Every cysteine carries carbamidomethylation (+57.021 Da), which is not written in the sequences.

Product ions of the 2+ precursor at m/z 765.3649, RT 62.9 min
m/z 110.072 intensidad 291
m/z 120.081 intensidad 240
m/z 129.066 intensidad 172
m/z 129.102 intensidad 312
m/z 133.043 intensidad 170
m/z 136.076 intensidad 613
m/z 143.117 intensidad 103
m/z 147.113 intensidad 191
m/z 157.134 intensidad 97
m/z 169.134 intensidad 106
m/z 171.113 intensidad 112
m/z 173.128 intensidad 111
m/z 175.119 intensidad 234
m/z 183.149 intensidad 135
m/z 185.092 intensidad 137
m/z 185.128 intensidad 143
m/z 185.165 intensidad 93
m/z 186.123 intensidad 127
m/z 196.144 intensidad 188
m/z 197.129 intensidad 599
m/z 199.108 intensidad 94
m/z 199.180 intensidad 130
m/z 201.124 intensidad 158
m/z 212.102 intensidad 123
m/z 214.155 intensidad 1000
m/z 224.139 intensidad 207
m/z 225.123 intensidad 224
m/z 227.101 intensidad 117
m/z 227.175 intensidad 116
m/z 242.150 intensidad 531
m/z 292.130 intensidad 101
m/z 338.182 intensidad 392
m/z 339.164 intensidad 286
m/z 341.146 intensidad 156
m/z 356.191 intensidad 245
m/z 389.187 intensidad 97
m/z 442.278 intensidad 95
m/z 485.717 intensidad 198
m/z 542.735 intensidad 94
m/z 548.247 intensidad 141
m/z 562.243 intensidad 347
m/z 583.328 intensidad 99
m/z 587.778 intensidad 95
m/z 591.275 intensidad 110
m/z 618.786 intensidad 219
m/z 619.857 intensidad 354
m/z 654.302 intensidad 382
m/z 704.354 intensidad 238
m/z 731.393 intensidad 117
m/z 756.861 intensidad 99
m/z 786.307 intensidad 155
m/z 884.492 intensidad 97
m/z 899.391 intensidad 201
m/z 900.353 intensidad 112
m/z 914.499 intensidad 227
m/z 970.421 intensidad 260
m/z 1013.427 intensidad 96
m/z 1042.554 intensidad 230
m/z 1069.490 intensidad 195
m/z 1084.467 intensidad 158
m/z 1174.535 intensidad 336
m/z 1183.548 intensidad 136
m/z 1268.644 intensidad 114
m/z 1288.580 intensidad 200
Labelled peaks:
a(2)	214.16
imm Y	136.08
b(2)	242.15
b(3)-H2O	338.18
b(12)-H2O²⁺	654.30
b(10)-H2O²⁺	562.24
y(11)	1174.54
imm H	110.07
b(3)-NH3	339.16
b(3)	356.19
b(2)-NH3	225.12
b(11)-H2O²⁺	618.79
b(2)-H2O	224.14
y(12)	1288.58
int. LA	185.13
int. PS	185.09
int. NP	212.10
int. AV	171.11
int. AV-CO	143.12
p-NH3²⁺	756.86
y(6)	583.33
int. LA-CO	157.13
y(11)²⁺	587.78
Shortlist:
1. QINPSDYEGHLAVS	0.25
2. another sequence or form	0.75

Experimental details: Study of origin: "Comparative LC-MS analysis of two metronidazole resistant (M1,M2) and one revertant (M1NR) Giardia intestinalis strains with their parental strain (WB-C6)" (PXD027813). Origin (species): Giardia lamblia ATCC 50803. Sample details: material: trophozoite cells; medium: TYI-S-33; strain: WB-C6; genotype: parental, metronidazole sensitive. The digestion used trypsin. Note that the data were acquired on Q Exactive Plus with HCD fragmentation.